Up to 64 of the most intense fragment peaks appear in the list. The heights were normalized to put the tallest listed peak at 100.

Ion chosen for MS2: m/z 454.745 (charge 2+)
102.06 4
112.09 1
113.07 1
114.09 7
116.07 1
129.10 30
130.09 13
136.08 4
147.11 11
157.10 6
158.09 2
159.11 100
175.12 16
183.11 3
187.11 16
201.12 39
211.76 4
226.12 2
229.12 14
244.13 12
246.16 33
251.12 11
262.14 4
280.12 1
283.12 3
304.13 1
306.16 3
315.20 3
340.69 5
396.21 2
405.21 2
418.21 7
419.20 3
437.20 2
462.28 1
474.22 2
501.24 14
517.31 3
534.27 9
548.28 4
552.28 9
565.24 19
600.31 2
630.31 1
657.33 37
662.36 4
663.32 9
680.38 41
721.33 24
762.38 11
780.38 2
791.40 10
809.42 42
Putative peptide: VEYRVDK, confident
Molecular formula: C40H65N11O13; Calculated mass: 907.4763 Da; Bonds covered: 6 of 6; Protein: Large ribosomal subunit protein uL1 (rplA, Q06797); Residues: 161-167; Observed mass: 907.475 Da
Annotation:
809.42,y6
680.38,y5
201.12,a2
129.10,y1-H2O
229.12,b2
130.09,y1-NH3
244.13,y2-H2O
147.11,y1
762.38,b6
791.40,y6-H2O
534.27,internal YRVD
340.69,y5++
102.06,immonium E
548.28,b4
662.36,y5-H2O
136.08,immonium Y
262.14,y2
517.31,y4
396.21,y6-H2O++
405.21,y6++
112.09,immonium R-NH3

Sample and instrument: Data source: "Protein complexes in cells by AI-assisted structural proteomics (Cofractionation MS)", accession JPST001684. Species sampled: Bacillus subtilis subsp. subtilis str. 168. The proteins had been digested by trypsin. The data come from Q Exactive.